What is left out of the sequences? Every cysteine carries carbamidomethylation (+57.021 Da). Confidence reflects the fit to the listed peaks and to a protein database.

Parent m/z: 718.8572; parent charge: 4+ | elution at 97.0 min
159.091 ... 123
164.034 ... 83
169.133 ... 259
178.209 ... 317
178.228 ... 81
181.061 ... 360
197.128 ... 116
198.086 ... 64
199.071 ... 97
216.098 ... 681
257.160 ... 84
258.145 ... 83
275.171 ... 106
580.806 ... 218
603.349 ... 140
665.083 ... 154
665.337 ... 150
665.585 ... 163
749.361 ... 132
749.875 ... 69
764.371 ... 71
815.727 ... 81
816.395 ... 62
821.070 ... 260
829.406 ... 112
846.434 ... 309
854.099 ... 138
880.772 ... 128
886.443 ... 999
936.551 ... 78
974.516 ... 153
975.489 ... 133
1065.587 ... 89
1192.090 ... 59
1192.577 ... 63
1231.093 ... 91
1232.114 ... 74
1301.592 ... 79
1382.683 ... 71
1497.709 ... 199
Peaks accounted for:
  275.171 y(2)
  603.349 y(5)
  846.434 y(7)
  974.516 y(8)
  580.806 y(9)++
  764.371 y(18)+++
  1231.093 y(20)++
  821.070 y(20)+++
  854.099 y(21)+++
  886.443 y(22)+++
  665.083 y(22)++++
  216.098 b(2)
  257.160 y(2)-H2O
  258.145 y(2)-NH3
  829.406 y(7)-NH3
  198.086 b(2)-H2O
  199.071 b(2)-NH3
  169.133 internal-PV-CO
  197.128 internal-PV
  159.091 W immonium
  665.337 y(22)++++ M+1
  665.585 y(22)++++ M+2
Sequences that fit: {"SQPVGLWRQVEGMEDWKQDSQLQK": "fairly high, 90%"}
Matched intensity: 68%
Bonds covered: 9 of 23
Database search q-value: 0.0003
Neutral mass: 2871.400 Da
Order not fixed by the main ion series: S1-Q2, G5-L6, W7-D15, Q18-D19, S20-L22, Q23-K24

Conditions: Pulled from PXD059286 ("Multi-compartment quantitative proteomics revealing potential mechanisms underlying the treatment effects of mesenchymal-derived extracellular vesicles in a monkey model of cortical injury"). Sampled organism(s): Macaca mulatta. Protein cleavage by trypsin. Instrument = Orbitrap Fusion Lumos; fragmentation = HCD.